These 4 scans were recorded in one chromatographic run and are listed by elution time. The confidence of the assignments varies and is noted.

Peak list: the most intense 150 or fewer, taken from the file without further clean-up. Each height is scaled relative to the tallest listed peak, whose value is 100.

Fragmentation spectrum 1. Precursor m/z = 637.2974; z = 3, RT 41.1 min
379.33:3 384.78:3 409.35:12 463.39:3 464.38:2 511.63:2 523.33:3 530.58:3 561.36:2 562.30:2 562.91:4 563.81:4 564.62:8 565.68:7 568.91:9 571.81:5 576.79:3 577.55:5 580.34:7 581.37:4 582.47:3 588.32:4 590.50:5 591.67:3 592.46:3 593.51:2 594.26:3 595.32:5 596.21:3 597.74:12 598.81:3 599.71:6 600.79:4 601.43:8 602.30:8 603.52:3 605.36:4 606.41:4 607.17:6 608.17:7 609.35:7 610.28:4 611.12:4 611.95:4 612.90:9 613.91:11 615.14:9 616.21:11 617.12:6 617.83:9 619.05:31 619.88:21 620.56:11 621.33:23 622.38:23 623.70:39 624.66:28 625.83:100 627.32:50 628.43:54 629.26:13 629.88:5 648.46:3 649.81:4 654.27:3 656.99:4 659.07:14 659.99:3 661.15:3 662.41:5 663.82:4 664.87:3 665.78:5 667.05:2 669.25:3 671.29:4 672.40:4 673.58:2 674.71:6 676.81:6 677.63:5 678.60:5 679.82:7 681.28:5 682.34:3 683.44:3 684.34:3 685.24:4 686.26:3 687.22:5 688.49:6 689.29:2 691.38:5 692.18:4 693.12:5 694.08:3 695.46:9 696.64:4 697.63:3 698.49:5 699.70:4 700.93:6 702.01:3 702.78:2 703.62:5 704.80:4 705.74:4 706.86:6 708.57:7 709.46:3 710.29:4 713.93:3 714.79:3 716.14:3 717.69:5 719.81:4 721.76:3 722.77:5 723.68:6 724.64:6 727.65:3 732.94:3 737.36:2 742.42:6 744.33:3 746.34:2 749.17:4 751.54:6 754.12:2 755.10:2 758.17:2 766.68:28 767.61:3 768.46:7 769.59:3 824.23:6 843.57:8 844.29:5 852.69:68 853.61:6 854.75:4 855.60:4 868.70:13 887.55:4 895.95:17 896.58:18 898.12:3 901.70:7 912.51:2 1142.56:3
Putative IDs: {"VYTEKFQC[Carbamidomethyl]SNDTYVR": "30%", "another sequence or form": "70%"}
Ion assignments:
- b10-H2O^2+, 620.56
- b5, 621.33
- b6, 768.46
- b6 M+1, 769.59
- b14^2+, 868.70
- b7, 896.58
- y9, 1142.56

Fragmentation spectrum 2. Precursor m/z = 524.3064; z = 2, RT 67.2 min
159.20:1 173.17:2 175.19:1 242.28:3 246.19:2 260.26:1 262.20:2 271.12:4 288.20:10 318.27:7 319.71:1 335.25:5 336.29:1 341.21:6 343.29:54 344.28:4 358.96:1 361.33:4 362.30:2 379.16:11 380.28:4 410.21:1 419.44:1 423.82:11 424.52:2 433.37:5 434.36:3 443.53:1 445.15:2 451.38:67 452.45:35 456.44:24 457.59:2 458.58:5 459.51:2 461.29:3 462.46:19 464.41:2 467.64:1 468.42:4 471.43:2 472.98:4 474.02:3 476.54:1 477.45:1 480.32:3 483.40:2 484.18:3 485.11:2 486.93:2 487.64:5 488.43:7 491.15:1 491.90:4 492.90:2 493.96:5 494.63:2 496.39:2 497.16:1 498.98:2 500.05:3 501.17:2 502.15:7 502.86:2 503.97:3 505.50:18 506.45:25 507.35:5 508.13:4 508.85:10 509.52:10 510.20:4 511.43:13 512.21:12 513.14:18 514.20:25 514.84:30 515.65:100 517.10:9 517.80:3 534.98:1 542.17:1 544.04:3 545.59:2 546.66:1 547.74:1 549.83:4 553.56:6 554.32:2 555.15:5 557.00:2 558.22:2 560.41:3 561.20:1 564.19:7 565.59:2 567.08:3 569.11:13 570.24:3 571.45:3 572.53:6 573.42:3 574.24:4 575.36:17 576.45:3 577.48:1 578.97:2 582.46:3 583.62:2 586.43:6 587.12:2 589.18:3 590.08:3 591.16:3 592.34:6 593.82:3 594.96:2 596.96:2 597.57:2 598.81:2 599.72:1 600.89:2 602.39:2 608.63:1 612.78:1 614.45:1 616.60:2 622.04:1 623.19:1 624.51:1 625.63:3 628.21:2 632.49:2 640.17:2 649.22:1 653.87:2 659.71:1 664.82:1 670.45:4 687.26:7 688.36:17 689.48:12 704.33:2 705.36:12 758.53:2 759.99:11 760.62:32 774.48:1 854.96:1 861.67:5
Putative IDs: none found

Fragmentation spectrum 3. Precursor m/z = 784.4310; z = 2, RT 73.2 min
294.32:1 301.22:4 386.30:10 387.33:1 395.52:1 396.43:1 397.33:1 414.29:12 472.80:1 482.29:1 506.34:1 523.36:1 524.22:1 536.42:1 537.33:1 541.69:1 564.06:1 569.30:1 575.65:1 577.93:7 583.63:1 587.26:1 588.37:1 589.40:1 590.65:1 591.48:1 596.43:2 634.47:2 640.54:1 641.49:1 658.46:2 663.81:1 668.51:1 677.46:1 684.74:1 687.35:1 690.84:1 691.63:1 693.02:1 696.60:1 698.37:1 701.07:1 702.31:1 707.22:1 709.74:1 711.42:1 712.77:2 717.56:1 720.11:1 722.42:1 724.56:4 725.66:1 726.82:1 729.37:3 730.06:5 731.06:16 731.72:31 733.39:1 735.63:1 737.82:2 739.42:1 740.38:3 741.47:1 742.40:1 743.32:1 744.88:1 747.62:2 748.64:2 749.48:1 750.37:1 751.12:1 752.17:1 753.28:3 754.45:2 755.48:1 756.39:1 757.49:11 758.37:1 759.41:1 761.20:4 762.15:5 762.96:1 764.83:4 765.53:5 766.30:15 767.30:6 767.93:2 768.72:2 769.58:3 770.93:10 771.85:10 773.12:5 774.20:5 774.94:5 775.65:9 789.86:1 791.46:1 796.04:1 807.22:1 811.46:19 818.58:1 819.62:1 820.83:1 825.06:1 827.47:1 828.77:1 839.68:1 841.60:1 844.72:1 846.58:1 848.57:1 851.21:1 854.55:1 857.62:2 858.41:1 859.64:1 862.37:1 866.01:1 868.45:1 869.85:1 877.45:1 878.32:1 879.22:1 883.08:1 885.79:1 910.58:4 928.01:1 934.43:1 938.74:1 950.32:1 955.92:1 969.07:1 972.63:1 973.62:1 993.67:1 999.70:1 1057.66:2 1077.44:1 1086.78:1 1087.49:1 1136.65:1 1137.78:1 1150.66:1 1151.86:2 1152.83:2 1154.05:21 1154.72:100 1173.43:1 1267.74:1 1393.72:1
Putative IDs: unknown

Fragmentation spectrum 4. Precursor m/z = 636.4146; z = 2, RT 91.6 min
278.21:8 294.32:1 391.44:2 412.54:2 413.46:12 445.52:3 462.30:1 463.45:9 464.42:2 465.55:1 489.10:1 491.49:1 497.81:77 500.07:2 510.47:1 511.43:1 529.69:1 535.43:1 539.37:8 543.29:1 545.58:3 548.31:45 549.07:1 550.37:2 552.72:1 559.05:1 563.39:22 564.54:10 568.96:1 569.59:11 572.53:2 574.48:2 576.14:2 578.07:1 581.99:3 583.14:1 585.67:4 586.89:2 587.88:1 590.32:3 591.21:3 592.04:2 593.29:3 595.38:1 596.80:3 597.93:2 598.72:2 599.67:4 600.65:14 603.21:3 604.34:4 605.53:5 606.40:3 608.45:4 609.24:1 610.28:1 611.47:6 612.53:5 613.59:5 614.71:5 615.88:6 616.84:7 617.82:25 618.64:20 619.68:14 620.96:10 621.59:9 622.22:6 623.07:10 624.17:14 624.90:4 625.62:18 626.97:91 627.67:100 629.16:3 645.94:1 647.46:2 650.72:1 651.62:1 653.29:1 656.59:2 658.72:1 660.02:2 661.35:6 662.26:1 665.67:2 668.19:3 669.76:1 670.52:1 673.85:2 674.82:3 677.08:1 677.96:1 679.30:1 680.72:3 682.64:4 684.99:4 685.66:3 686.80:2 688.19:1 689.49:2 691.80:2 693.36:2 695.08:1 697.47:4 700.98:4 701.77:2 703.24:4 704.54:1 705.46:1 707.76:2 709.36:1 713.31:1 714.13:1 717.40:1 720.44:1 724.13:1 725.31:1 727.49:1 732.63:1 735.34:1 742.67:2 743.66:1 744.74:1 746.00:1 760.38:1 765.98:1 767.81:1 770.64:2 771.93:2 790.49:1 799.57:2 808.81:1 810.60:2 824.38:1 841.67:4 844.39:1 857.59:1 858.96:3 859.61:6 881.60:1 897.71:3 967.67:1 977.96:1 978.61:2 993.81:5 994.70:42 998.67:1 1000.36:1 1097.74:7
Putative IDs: no reliable match

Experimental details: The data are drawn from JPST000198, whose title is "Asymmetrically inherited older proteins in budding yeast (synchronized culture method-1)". Derived from Saccharomyces cerevisiae. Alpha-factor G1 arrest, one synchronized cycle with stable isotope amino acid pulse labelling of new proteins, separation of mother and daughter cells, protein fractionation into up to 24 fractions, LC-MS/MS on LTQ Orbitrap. Proteins were digested with trypsin. These spectra were measured on LTQ Orbitrap. Expect fragment mass errors of up to 0.5 m/z.